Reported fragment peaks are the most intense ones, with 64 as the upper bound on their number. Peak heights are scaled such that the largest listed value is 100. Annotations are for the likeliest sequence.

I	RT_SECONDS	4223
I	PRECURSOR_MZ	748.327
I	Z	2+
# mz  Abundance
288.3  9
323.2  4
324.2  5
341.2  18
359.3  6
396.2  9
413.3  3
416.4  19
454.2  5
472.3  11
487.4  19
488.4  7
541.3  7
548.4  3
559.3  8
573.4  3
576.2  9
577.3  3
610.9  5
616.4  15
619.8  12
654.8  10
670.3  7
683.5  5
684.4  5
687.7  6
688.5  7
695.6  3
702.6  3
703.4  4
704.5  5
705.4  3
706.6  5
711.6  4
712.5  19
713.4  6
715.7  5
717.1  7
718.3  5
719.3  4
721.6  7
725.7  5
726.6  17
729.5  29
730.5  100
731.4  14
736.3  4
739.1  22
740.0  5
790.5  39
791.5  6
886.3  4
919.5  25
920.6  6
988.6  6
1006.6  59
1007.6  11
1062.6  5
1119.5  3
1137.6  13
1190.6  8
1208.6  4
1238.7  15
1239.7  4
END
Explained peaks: 288.3 y2, 416.4 y4, 487.4 y5, 616.4 y6, 790.5 y7, 919.5 y8, 1006.6 y9, 1137.6 y10, 1238.7 y11, 619.8 y11^2+, 1208.6 b11, 988.6 y9-H2O, 341.2 b3-H2O, 472.3 b4-H2O, 559.3 b5-H2O, 688.5 b6-H2O, 1062.6 b9-H2O, 1190.6 b11-H2O, 488.4 y5 iso1, 791.5 y7 iso1, 920.6 y8 iso1, 1007.6 y9 iso1, 1239.7 y11 iso1
Best match: EQTMSEC(pam)EAGALR (favoured, 70%); something unlisted (outside chance, 30%)

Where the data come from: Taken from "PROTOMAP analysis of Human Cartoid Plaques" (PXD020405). The sample under study is from Homo sapiens. Sample conditions: material: carotid atherosclerotic plaque tissue; clinical group: carotid atherosclerosis; method: SDS-PAGE in-gel tryptic digest, label-free LC-MS/MS; fraction: gel band 5. The protein sample was treated with trypsin for digestion. Fragmentation by CID. Fragment tolerance: 0.5 m/z.